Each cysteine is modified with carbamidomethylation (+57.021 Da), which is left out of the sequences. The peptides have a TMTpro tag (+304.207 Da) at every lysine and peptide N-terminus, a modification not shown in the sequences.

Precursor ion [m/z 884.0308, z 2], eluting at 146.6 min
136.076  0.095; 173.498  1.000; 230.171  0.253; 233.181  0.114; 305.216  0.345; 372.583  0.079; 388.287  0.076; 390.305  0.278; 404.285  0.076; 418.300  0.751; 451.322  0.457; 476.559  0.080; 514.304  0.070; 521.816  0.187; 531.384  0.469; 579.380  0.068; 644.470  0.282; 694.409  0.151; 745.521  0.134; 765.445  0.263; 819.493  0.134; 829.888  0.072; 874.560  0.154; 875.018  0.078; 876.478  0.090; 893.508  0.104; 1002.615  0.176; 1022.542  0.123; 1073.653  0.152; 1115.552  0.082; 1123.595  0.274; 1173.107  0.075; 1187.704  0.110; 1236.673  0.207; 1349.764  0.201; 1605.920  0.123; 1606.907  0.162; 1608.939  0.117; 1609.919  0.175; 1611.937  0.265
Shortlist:
  IILTEQANEK [99%]
Modifications: only the fixed ones | Molecular formula: C66[13C]14H137N15[15N]4O24 | Theoretical neutral mass: 1766.0435 Da | Precursor mass error: +2.0 ppm | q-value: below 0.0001 | Protein: Chromosome-associated kinesin KIF4 (Kif4, P33174) | Position in protein: 421-430
Peak assignments: 305.216 is tag ion | 390.305 is a1 | 418.300 is b1 | 451.322 is y1 | 531.384 is b2 | 644.470 is b3 | 694.409 is y3 | 745.521 is b4 | 765.445 is y4 | 874.560 is b5 | 876.478 is y5-NH3 | 893.508 is y5 | 1002.615 is b6 | 1022.542 is y6 | 1073.653 is b7 | 1123.595 is y7 | 1187.704 is b8 | 1236.673 is y8 | 1349.764 is y9

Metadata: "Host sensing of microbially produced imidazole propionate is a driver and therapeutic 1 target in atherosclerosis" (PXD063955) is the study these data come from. The sample was taken from Mus musculus. enzyme=trypsin. Precursors were fragmented using HCD; instrument: Orbitrap Fusion.